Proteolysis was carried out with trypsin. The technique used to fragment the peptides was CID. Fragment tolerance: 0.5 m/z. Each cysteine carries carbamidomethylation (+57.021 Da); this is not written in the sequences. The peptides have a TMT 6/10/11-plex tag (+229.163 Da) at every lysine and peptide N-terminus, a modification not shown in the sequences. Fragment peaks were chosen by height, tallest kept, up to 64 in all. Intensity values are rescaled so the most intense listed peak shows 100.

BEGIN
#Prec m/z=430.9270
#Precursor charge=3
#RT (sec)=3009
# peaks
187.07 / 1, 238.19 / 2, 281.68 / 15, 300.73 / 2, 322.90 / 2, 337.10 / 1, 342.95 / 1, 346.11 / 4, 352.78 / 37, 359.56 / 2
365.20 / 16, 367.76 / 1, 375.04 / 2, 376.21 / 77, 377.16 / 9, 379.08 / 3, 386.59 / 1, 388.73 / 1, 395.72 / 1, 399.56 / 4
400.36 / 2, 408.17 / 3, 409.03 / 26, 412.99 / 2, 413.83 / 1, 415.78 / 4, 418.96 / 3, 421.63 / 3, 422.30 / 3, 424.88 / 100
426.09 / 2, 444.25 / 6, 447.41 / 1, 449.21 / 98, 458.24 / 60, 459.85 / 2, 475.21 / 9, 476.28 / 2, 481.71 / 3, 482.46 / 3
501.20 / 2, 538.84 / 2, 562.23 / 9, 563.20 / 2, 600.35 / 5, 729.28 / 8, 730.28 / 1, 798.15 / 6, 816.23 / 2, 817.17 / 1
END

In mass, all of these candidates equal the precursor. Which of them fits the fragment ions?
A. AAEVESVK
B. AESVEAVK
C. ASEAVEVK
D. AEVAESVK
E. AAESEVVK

AAEVESVK, labeled A.

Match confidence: 95%
Peaks accounted for: 376.21 is y1, 475.21 is y2, 238.19 is y2 2+, 562.23 is y3, 281.68 is y3 2+, 346.11 is y4 2+, 600.35 is b4, 300.73 is b4 2+, 729.28 is b5, 365.20 is b5 2+, 816.23 is b6, 409.03 is b6 2+, 458.24 is b7 2+, 449.21 is b7-H2O 2+, 424.88 is precursor-H2O 3+, 377.16 is y1 isotope, 476.28 is y2 isotope, 563.20 is y3 isotope, 730.28 is b5 isotope, 817.17 is b6 isotope